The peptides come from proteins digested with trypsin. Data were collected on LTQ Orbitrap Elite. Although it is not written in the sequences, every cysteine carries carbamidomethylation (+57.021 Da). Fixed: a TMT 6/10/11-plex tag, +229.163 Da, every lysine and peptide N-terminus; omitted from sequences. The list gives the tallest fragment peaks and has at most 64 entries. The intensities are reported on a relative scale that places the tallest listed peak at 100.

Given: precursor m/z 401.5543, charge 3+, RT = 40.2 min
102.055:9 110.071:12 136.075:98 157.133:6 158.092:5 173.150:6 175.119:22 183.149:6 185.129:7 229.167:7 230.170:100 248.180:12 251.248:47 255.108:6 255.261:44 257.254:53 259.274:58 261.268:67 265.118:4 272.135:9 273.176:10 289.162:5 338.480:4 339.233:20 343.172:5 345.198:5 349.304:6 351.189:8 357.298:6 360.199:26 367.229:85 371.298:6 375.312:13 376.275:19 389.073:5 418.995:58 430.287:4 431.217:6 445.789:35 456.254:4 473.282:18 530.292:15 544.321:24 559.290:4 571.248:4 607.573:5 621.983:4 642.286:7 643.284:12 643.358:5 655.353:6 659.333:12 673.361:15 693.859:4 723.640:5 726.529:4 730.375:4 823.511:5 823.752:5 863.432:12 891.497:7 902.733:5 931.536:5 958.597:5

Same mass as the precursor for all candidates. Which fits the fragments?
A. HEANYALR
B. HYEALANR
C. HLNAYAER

B, namely HYEALANR.

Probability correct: 99%
Ions assigned:
102.055  imm. E
110.071  imm. H
136.075  imm. Y
158.092  y1-NH3
175.119  y1
230.170  cleaved tag
272.135  y2-NH3
289.162  y2
339.233  a1
343.172  y3-NH3
360.199  y3
367.229  b1
456.254  y4-NH3
473.282  y4
530.292  b2
544.321  y5
655.353  y6-H2O
659.333  b3
673.361  y6
730.375  b4